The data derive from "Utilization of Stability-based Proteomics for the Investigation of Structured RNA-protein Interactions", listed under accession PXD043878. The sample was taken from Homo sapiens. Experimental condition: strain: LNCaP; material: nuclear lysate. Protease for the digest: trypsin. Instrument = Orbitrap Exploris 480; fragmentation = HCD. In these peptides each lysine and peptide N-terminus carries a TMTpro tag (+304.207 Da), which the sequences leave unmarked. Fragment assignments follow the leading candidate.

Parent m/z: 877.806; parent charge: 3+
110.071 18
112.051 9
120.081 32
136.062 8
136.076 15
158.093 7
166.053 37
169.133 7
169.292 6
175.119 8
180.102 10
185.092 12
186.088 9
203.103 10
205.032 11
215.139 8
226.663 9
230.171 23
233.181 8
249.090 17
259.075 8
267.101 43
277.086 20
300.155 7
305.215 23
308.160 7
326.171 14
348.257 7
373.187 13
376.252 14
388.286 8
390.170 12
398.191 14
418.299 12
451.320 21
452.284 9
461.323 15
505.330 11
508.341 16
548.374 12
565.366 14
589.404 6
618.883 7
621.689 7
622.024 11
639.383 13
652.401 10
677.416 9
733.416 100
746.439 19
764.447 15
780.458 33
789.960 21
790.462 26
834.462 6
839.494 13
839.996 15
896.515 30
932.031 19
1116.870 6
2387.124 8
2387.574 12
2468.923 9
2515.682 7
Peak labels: y(1) +M[Oxidation] = 166.053; y(2) +T = 267.101; b(1) +A = 376.252; b(3)(2+) +LK = 461.323; b(6)(2+) +NNS = 618.883; b(8)(2+) +ND = 733.416; b(9)(2+) +I = 789.960; b(10)(2+) +V = 839.494; b(11)(2+) +N = 896.515; b(12)(2+) +A = 932.031; y(2)-CH4SO = 203.103; y(2)-H2O = 249.090; a(1) = 348.257; int. IM[Oxidation]E = 390.170; cleaved tag = 305.215; b(9)(2+) M+1 = 790.462; b(10)(2+) M+1 = 839.996
Peptide: ALKNNSNDIVNAIM[Oxidation]ELTM[Oxidation]
ID confidence: 0.99
Not ruled out: nothing close
Bonds covered: 10 of 17; Taxon: Homo sapiens; Measured neutral mass: 2630.396 Da; Order not fixed by the main ion series: L2-K3, N4-S6, N7-D8, I13-L16